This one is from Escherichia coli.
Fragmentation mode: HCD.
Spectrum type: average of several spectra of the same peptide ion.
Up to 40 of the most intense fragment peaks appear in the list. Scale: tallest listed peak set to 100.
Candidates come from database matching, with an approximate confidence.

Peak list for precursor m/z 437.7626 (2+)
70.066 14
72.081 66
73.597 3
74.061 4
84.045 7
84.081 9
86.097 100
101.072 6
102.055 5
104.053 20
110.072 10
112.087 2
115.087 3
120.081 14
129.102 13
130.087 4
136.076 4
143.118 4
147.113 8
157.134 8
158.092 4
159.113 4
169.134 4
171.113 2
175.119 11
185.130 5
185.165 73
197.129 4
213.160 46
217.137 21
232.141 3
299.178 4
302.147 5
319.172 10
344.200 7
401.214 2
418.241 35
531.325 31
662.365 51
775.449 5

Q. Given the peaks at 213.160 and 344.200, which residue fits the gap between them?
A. Subtraction gives 131.040, which matches the residue mass of methionine (M) (131.040).

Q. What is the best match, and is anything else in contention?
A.
1. VLMIVSGR (prob. 99%)

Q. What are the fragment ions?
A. 86.097 [L/I immonium], 185.165 [a2], 72.081 [V immonium], 662.365 [y6], 213.160 [b2], 418.241 [y4], 531.325 [y5], 104.053 [M immonium], 175.119 [y1], 319.172 [y3], 344.200 [b3], 302.147 [y3-17], 775.449 [y7], 158.092 [y1-17], 232.141 [y2], 401.214 [y4-17], 112.087 [R-17 immonium]

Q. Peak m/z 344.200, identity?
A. That's b3 at m/z 344.200, in other words the first 3 residues (VLM), charge 1+.

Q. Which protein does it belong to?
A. RNase adapter protein RapZ (rapZ, P0A894), residues 2 to 9.